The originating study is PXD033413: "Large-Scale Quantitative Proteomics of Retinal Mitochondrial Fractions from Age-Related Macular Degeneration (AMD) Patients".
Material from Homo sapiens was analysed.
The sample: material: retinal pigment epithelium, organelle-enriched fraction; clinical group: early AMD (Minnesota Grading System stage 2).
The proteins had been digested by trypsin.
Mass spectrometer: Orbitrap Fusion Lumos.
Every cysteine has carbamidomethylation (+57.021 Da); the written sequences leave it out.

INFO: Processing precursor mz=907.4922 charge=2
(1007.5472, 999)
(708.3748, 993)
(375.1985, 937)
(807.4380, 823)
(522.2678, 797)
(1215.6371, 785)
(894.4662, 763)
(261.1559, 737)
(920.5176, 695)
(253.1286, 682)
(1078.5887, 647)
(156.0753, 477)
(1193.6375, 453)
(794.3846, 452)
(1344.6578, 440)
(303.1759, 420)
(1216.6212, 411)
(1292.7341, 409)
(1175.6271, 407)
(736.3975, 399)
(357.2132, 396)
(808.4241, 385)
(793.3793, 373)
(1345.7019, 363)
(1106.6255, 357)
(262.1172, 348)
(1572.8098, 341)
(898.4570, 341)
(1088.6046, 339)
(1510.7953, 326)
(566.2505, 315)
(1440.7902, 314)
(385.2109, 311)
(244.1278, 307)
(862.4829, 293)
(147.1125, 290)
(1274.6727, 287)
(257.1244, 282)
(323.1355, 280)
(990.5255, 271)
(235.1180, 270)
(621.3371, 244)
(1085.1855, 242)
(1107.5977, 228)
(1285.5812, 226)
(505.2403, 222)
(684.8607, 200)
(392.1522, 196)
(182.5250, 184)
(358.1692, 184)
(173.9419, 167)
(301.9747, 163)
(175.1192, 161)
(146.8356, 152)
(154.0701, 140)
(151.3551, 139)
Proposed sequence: LKDIEHALSVSVFNNK
Probability: 0.99
Elemental formula: C81H132N22O25; Calculated monoisotopic mass: 1812.9734 Da; Error: -2.0 ppm; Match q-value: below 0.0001; Protein: Torsin-1A (TOR1A, O14656); Location: 233-248; Protein's organism: Homo sapiens; Order not fixed by the main ion series: L1-K2, I4-E5
Fragment assignments: {"1007.5472": "b9", "708.3748": "y6", "375.1985": "y3", "807.4380": "b7", "522.2678": "y4", "1215.6371": "y11", "894.4662": "y8", "261.1559": "y2", "920.5176": "b8", "1078.5887": "y10", "1193.6375": "b11", "1292.7341": "b12", "1175.6271": "b11-H2O", "736.3975": "b6", "357.2132": "b3", "1106.6255": "b10", "262.1172": "internal FN", "1572.8098": "y14", "1088.6046": "b10-H2O", "244.1278": "y2-NH3", "147.1125": "y1", "990.5255": "b9-NH3", "621.3371": "y5", "505.2403": "y4-NH3", "358.1692": "y3-NH3"}